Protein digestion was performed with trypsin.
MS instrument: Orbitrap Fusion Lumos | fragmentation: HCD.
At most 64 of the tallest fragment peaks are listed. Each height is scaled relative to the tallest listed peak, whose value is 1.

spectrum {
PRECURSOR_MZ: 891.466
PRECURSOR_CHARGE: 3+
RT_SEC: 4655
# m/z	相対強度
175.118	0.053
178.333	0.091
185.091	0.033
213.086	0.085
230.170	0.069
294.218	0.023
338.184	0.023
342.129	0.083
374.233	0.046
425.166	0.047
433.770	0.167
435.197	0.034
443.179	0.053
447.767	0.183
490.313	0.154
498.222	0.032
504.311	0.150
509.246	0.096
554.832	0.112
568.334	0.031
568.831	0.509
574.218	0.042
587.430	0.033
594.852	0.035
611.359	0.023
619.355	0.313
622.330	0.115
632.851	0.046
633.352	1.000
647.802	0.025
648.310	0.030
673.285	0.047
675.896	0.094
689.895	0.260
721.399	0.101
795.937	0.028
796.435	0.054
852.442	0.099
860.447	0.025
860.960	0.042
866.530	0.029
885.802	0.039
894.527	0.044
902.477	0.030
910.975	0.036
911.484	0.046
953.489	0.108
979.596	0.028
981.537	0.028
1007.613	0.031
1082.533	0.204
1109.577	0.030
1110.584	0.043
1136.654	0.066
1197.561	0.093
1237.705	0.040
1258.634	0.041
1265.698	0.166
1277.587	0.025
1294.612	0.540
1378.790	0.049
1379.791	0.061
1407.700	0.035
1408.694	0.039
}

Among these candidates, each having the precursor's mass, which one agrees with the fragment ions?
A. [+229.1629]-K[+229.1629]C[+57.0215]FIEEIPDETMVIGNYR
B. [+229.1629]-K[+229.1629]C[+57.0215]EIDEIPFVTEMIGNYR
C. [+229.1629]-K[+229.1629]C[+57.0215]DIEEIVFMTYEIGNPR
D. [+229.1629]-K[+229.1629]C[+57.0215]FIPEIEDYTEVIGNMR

A fits best. Matched b and y ions by option: 28 for A, 9 for B, 4 for C and 11 for D.

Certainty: confident, 99%
Fragment matches: y1 at 175.118, y2 at 338.184, y4 at 509.246, y5 at 622.330, y6 at 721.399, y7 at 852.442, y8 at 953.489, y9 at 1082.533, y10 at 1197.561, y11 at 1294.612, y11^2 at 647.802, y12 at 1407.700, b1 at 587.430, b1^2 at 294.218, b2^2 at 374.233, b3 at 894.527, b3^2 at 447.767, b4 at 1007.613, b4^2 at 504.311, b5 at 1136.654, b5^2 at 568.831, b6 at 1265.698, b6^2 at 633.352, b7 at 1378.790, b7^2 at 689.895, b9^2 at 795.937, b10^2 at 860.447, b11^2 at 910.975, y3-NH3 at 435.197, y11-NH3 at 1277.587, b11-NH3^2 at 902.477, a3 at 866.530, a6 at 1237.705, int. PD-CO at 185.091, int. PD at 213.086, int. PDE at 342.129, int. PDET at 443.179, int. PDETM at 574.218, int. PDETMV at 673.285, intact tag at 230.170, b9^2 iso1 at 796.435, b11^2 iso1 at 911.484, b7 iso1 at 1379.791, y12 iso1 at 1408.694